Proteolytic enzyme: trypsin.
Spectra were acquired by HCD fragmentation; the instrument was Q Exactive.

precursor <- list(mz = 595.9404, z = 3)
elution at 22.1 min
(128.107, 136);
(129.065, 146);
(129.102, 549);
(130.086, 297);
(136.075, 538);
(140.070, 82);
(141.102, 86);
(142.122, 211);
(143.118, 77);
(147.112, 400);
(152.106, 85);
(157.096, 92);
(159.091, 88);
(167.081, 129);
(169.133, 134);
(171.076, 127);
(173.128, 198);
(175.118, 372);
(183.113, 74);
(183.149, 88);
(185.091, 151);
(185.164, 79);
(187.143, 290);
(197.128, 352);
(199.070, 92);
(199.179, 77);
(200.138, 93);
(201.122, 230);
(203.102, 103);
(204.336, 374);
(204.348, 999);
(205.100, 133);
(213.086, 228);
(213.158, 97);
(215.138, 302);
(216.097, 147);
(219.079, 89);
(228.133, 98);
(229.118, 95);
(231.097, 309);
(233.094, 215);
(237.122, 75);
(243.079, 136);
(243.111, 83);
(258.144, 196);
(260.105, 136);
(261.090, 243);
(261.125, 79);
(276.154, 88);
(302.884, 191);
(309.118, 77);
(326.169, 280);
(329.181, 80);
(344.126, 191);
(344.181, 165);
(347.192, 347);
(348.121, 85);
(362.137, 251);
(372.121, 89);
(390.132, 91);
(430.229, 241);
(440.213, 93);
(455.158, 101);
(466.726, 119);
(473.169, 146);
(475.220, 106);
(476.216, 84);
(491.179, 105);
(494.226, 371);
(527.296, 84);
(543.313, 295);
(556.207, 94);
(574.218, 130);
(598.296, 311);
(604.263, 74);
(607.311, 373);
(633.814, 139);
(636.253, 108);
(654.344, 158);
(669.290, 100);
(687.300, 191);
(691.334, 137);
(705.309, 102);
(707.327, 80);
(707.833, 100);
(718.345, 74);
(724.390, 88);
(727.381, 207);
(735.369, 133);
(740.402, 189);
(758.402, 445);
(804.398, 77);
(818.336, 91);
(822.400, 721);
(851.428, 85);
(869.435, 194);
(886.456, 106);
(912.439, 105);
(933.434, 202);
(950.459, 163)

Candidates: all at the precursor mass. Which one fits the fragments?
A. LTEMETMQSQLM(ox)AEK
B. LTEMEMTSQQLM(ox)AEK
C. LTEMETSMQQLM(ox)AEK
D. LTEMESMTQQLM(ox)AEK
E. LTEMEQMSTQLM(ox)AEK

Option A, LTEMETMQSQLM(ox)AEK. b and y ions that find a matching peak: 13 for A, 11 for B, 11 for C, 10 for D and 10 for E.

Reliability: almost certain
Fragment ions: y1-H2O = 129.102, y1-NH3 = 130.086, y1 = 147.112, a2 = 187.143, b2-H2O = 197.128, b2 = 215.138, y2-H2O = 258.144, y2 = 276.154, b3-H2O = 326.169, y3-H2O = 329.181, int(TEM-H2O) = 344.126, b3 = 344.181, y3 = 347.192, int(M(ox)AE) = 348.121, int(TEM) = 362.137, int(EME-H2O) = 372.121, int(EME) = 390.132, y4-CH4SO = 430.229, y8-H2O++ = 466.726, b4 = 475.220, y4-H2O = 476.216, int(TEME) = 491.179, y4 = 494.226, y5-CH4SO = 543.313, b5 = 604.263, y5 = 607.311, b6-H2O = 687.300, b6 = 705.309, y6-NH3 = 718.345, y6 = 735.369, y7-CH4SO = 758.402, b7-H2O = 818.336, y7 = 822.400, y8-CH4SO = 886.456, y8-NH3 = 933.434, y8 = 950.459